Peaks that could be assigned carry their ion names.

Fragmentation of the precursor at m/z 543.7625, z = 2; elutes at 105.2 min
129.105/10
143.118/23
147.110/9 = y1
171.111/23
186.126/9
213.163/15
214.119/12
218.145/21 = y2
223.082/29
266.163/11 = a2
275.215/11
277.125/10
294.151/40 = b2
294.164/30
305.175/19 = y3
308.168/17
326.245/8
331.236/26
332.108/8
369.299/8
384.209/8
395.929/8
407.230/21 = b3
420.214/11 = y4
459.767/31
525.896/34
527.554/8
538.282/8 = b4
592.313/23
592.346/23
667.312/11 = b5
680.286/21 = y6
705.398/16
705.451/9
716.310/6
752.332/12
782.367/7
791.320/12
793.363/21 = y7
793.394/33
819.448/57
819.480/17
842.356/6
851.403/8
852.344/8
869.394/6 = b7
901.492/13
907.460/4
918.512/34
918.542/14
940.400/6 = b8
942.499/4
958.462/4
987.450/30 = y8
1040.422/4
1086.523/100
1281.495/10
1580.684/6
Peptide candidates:
1) VH[+57.0215]LMEDSAK (prob. 65%)
2) [+57.0215]-VHLMEDSAK (prob. 20%)
Neutral mass: 1085.510 Da

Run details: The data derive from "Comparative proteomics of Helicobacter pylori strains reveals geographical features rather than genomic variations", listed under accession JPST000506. The peptides come from proteins digested with trypsin.